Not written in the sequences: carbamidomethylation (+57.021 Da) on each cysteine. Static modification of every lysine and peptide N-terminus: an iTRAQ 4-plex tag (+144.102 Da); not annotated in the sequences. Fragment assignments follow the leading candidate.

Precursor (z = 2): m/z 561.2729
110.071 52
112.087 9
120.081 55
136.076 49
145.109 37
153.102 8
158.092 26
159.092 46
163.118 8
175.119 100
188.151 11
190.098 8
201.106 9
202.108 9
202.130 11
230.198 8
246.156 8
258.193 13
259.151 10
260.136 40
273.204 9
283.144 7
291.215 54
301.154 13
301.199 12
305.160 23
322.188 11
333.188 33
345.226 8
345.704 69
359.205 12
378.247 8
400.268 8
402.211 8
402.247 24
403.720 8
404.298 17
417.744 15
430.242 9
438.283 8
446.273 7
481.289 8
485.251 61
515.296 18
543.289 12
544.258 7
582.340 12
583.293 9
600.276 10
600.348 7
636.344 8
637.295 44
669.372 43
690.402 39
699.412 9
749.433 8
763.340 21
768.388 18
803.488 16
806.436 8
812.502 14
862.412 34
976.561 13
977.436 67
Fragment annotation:
175.119,y1
322.188,y2
485.251,y3
600.276,y4
763.340,y5
862.412,y6
260.136,b1
359.205,b2
637.295,b4
158.092,y1-NH3
305.160,y2-NH3
112.087,R-NH3 immonium
120.081,F immonium
136.076,Y immonium
145.109,tag ion
First choice: DVYDYFR (prob. 0.99)
Modifications: only the fixed ones
Formula: C50[13C]3H72N11[15N]O15
Calculated mass: 1120.5311 Da
Explained intensity: 39%
Protein match: Protein farnesyltransferase/geranylgeranyltransferase type-1 subunit alpha (Fnta, Q61239)
Protein positions: 98-104
Protein's organism: Mus musculus
Neutral mass: 1120.531 Da
Residues whose order the peaks leave open: none

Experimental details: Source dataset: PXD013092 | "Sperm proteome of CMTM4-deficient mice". Derived from Mus musculus. The sample: material: sperm; itraq mix: Cmtm4 knockout and wild type. Proteolysis was carried out with trypsin. Analysis was carried out on Q Exactive.